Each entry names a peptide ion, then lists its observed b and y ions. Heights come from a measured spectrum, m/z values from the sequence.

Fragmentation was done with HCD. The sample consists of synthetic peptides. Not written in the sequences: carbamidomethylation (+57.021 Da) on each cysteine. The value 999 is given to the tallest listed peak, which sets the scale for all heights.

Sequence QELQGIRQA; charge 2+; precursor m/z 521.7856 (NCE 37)
    218.114 <40> y2
    258.108 <200> b2
    371.193 <120> b3
    374.215 <250> y3
    413.233 <20> b7^2
    477.262 <110> b8^2
    487.299 <100> y4
    544.320 <999> y5
    672.379 <609> y6
    785.463 <659> y7
    914.505 <110> y8

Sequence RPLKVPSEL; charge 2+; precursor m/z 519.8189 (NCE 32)
    132.102 <210> y1
    254.161 <40> b2
    261.145 <70> y2
    346.234 <190> b6^2
    348.177 <80> y3
    367.245 <80> b3
    389.750 <220> b7^2
    445.229 <549> y4
    454.272 <559> b8^2
    495.340 <290> b4
    544.298 <50> y5
    594.409 <999> b5
    778.493 <60> b7
    907.536 <140> b8

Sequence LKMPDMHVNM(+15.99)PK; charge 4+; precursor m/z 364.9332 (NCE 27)
    147.113 <280> y1
    242.186 <230> b2
    244.166 <350> y2
    293.157 <10> b5^2
    302.660 <10> y5^2
    356.177 <10> b9^3
    362.169 <60> y9^3
    371.189 <260> y6^2
    373.227 <170> b3
    391.201 <60> y3
    427.207 <140> b7^2
    436.710 <440> y7^2
    448.547 <250> y11^3
    494.223 <220> y8^2
    505.244 <260> y4
    533.762 <150> b9^2
    542.749 <999> y9^2
    585.307 <10> b5
    604.312 <310> y5
    608.270 <190> y10^2
    741.371 <130> y6
    872.412 <40> y7
    987.439 <30> y8

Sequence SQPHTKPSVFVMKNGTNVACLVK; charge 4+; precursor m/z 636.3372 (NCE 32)
    147.113 <359> y1
    216.098 <999> b2
    246.181 <154> y2
    359.265 <77> y3
    481.756 <77> b9^2
    519.296 <154> y4
    551.257 <77> b5
    555.291 <102> b10^2
    580.635 <51> b16^3
    590.333 <435> y5
    602.329 <256> y11^2
    604.825 <77> b11^2
    621.999 <77> y17^3
    651.672 <51> b18^3
    667.850 <359> y12^2
    670.345 <51> b12^2
    675.351 <102> b19^3
    679.352 <102> b6
    689.401 <205> y6
    717.384 <307> y13^2
    734.392 <77> b13^2
    744.066 <205> y20^3
    776.405 <615> b7
    790.918 <359> y14^2
    791.414 <435> b14^2
    803.444 <205> y7
    819.925 <77> b15^2
    840.452 <77> y15^2
    904.492 <102> y8
    927.470 <51> b17^2
    932.495 <384> y17^2
    961.514 <256> y9
    962.505 <282> b9
    977.004 <77> b18^2
    996.542 <102> y18^2
    1012.523 <51> b19^2
    1047.066 <205> y19^2
    1075.556 <410> y10
    1109.574 <51> b10
    1115.595 <51> y20^2
    1203.651 <102> y11
    1334.692 <102> y12

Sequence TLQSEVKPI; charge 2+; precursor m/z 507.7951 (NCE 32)
    132.102 <40> y1
    215.139 <589> b2
    229.155 <999> y2
    343.198 <120> b3
    357.250 <539> y3
    400.729 <70> y7^2
    430.230 <20> b4
    456.318 <160> y4
    559.272 <30> b5
    585.361 <100> y5
    658.341 <10> b6
    672.393 <470> y6
    800.451 <450> y7
    913.535 <20> y8

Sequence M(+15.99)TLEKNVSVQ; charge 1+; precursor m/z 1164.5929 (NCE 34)
    147.076 <110> y1
    246.145 <50> y2
    249.090 <999> b2
    333.177 <30> y3
    362.174 <539> b3
    432.245 <20> y4
    491.217 <400> b4
    546.288 <20> y5
    619.312 <110> b5
    674.383 <240> y6
    733.355 <400> b6
    803.426 <80> y7
    832.423 <240> b7
    916.510 <50> y8
    919.455 <100> b8
    1017.557 <30> y9
    1018.524 <70> b9

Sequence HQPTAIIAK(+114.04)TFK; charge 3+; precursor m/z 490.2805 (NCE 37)
    147.113 <330> y1
    266.125 <999> b2
    294.181 <150> y2
    395.229 <320> y3
    464.225 <70> b4
    535.262 <669> b5
    637.367 <320> y4
    648.346 <430> b6
    708.404 <669> y5
    761.430 <50> b7
    821.488 <380> y6
    832.468 <30> b8
    934.572 <30> y7

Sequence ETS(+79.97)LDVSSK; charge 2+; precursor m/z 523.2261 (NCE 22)
    147.113 <90> y1
    231.098 <100> b2
    234.145 <210> y2
    321.177 <999> y3
    398.096 <20> b3
    408.181 <50> y7^2
    420.245 <380> y4
    458.705 <90> y8^2
    535.272 <969> y5
    626.207 <20> b5
    648.356 <150> y6
    725.275 <10> b6
    815.355 <270> y7

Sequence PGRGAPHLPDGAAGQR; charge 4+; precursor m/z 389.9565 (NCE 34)
    155.081 <70> b2
    175.119 <460> y1
    225.122 <30> b7^3
    268.651 <70> b6^2
    303.178 <120> y2
    337.180 <909> b7^2
    352.518 <30> b11^3
    360.199 <999> y3
    393.722 <450> b8^2
    431.236 <799> y4
    439.241 <130> b5
    499.762 <140> b10^2
    502.273 <50> y5
    528.273 <180> b11^2
    536.294 <70> b6
    559.295 <70> y6
    563.791 <60> b12^2
    673.353 <390> b7
    771.374 <20> y8
    786.437 <400> b8

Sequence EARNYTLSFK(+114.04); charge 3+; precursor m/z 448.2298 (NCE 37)
    261.156 <999> y1
    357.188 <100> b3
    408.224 <340> y2
    471.231 <210> b4
    495.256 <90> y3
    608.340 <20> y4
    634.294 <240> b5
    735.342 <320> b6
    848.426 <70> b7
    935.458 <20> b8

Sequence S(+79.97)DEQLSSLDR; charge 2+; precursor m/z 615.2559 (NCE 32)
    175.119 <170> y1
    283.033 <30> b2
    290.146 <80> y2
    403.230 <70> y3
    412.075 <60> b3
    490.262 <230> y4
    540.134 <20> b4
    577.294 <999> y5
    690.378 <609> y6
    818.437 <609> y7
    947.479 <60> y8
    1062.506 <30> y9